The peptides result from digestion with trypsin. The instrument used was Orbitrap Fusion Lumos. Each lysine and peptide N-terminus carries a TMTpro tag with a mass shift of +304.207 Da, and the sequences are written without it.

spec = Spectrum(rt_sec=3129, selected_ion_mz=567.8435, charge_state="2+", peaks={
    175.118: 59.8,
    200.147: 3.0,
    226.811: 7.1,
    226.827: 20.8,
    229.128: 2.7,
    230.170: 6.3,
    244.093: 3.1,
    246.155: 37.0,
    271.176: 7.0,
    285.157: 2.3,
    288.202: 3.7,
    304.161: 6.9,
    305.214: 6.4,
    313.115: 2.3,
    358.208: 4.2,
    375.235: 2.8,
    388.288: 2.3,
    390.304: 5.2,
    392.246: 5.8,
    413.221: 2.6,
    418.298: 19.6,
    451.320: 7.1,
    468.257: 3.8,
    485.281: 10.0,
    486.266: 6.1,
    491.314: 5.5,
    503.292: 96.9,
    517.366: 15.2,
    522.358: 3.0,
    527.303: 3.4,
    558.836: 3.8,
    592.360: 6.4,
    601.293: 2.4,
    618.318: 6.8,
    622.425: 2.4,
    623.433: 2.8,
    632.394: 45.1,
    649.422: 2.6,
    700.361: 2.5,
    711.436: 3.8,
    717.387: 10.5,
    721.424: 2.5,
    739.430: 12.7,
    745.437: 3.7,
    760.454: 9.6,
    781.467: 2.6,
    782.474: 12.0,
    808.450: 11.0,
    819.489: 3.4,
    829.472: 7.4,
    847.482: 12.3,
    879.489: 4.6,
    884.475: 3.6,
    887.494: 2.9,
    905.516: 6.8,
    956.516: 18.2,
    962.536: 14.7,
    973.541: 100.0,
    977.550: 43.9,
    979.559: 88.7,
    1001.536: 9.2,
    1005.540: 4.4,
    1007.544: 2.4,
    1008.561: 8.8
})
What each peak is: y(1) at 175.12; y(2) at 288.20; y(3) at 375.24; y(4) at 503.29; y(5) at 618.32; y(6) at 717.39; b(1) at 418.30; b(2) at 517.37; b(3) at 632.39; b(4) at 760.45; b(5) at 847.48; y(2)-NH3 at 271.18; y(3)-NH3 at 358.21; y(4)-H2O at 485.28; y(4)-NH3 at 486.27; y(5)-NH3 at 601.29; y(6)-NH3 at 700.36; b(5)-H2O at 829.47; a(1) at 390.30; a(5) at 819.49; p-H2O 2+ at 558.84; tag ion at 305.21
Best match: LVDQSLR (99%)
Elemental formula: C43[13C]7H88N12[15N]2O15 | Theoretical neutral mass: 1133.6729 Da | Mass error: -0.4 ppm | Bonds covered: 6 of 6